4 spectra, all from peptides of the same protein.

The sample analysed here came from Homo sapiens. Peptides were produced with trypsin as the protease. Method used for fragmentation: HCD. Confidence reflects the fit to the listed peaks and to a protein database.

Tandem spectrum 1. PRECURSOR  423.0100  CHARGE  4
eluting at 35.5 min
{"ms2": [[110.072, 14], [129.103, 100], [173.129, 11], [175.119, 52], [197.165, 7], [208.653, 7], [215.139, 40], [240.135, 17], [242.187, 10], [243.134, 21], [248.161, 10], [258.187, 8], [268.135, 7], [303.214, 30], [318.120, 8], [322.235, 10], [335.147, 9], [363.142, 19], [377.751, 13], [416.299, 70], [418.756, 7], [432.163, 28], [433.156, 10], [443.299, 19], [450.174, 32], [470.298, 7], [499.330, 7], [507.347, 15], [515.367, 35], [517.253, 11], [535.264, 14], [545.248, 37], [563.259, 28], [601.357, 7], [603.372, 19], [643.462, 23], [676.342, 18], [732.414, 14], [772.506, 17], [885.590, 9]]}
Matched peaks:
y1+ +R: 175.119
y2+ +K: 303.214
y3+ +L: 416.299
y3++: 208.653
y4+ +V: 515.367
y4++: 258.187
y5+ +K: 643.462
y5++: 322.235
y6+ +E: 772.506
y7+ +I: 885.590
y7++: 443.299
y8++ +K: 507.347
b3+ +[Gln->pyro-Glu]-QNH: 363.142
b4+ +S: 450.174
b5+ +I: 563.259
b6+ +L: 676.342
y6-H2O++: 377.751
b4-H2O+: 432.163
b5-H2O+: 545.248
a3+: 335.147
a5+: 535.264
parent-NH3++++: 418.756
internal-IE-CO: 215.139
internal-LK: 242.187
internal-IE: 243.134
internal-IEKV: 470.298
immonium H: 110.072
Candidate sequences: {"[Gln->pyro-Glu]-QNHSILKIEKVLKR": "99%"}

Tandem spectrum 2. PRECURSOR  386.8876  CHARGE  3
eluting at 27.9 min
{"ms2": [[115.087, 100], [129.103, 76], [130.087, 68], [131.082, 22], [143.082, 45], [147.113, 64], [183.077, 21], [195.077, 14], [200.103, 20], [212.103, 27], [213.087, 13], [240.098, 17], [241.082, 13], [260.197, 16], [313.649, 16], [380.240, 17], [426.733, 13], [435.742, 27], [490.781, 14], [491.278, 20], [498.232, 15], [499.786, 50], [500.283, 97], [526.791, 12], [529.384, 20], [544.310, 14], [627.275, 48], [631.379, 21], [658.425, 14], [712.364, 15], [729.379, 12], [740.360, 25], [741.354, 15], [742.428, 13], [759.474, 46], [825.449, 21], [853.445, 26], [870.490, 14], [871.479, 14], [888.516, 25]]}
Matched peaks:
y1+ +K: 147.113
y2+ +L: 260.197
y4+ +RL: 529.384
y5+ +E: 658.425
y6+ +T: 759.474
y6++: 380.240
y7+ +E: 888.516
y9++ +AQ: 544.310
b2+ +AA: 143.082
y1-H2O+: 129.103
y1-NH3+: 130.087
y8-H2O++: 499.786
y8-NH3++: 500.283
a2+: 115.087
internal-AQ: 200.103
Candidate sequences: {"AAQETERLLK": "99%"}

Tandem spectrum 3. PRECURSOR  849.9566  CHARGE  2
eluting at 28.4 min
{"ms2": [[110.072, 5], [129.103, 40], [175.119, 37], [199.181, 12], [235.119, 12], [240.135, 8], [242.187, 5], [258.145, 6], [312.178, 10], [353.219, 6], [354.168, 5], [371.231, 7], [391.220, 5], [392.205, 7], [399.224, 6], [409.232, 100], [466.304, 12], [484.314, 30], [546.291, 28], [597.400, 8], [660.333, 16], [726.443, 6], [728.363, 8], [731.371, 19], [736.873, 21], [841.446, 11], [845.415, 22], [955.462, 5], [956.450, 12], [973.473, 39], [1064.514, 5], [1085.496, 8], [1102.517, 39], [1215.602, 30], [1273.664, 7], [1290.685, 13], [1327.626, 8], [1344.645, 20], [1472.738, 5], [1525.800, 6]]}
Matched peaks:
y1+ +R: 175.119
y2+ +H: 312.178
y3+ +P: 409.232
y4+ +H: 546.291
y5+ +N: 660.333
y6+ +A: 731.371
y7+ +N: 845.415
y8+ +Q: 973.473
y9+ +E: 1102.517
y10+ +L: 1215.602
y11+ +E: 1344.645
y12+ +K: 1472.738
y12++: 736.873
b4+: 484.314
b5+ +L: 597.400
b6+ +E: 726.443
b11+: 1290.685
y3-H2O+: 391.220
y3-NH3+: 392.205
y8-NH3+: 956.450
y9-NH3+: 1085.496
y11-NH3+: 1327.626
y12-NH3++: 728.363
b4-H2O+: 466.304
b11-NH3+: 1273.664
a2+: 199.181
parent-NH3++: 841.446
internal-HP: 235.119
internal-KE-H2O: 240.135
internal-LK: 242.187
internal-KE: 258.145
internal-LKE-H2O: 353.219
internal-LKE: 371.231
immonium H: 110.072
Candidate sequences: {"LLKELEQNANHPHR": "99%"}

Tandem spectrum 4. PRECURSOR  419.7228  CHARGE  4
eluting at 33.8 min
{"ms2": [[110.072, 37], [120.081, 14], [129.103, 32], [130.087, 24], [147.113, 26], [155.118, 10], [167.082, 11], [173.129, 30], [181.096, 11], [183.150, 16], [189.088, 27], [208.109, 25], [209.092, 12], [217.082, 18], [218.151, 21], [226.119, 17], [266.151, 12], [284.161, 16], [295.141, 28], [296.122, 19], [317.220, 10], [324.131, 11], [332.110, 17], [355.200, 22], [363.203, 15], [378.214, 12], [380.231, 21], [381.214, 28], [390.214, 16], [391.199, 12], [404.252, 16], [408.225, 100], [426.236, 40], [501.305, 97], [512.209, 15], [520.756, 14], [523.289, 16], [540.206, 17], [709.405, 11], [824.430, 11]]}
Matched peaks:
y1+ +K: 147.113
y2+ +A: 218.151
y3+ +V: 317.220
y4+ +S: 404.252
y5+ +P: 501.305
y7+ +AH: 709.405
y8+ +D: 824.430
y10++ +SE: 520.756
b2+ +QP: 226.119
b4+ +SL: 426.236
b5+ +P: 523.289
y1-H2O+: 129.103
y1-NH3+: 130.087
b2-H2O+: 208.109
b2-NH3+: 209.092
b3-H2O+: 295.141
b3-NH3+: 296.122
b4-H2O+: 408.225
internal-SE-CO: 189.088
internal-SE: 217.082
internal-PSV-H2O: 266.151
internal-PSV: 284.161
internal-DAH: 324.131
internal-SED: 332.110
internal-PSVA: 355.200
immonium H: 110.072
Candidate sequences: {"QPSLPLSEDAHPSVAK": "99%"}

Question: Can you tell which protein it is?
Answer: BAG family molecular chaperone regulator 5 (BAG5, Q9UL15).

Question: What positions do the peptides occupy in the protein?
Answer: AAQETERLLK (71-80), LLKELEQNANHPHR (78-91), QPSLPLSEDAHPSVAK (170-185), QNHSILKIEKVLKR (272-285).

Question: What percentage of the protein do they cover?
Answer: Covered: 51 of 447 residues = 11%.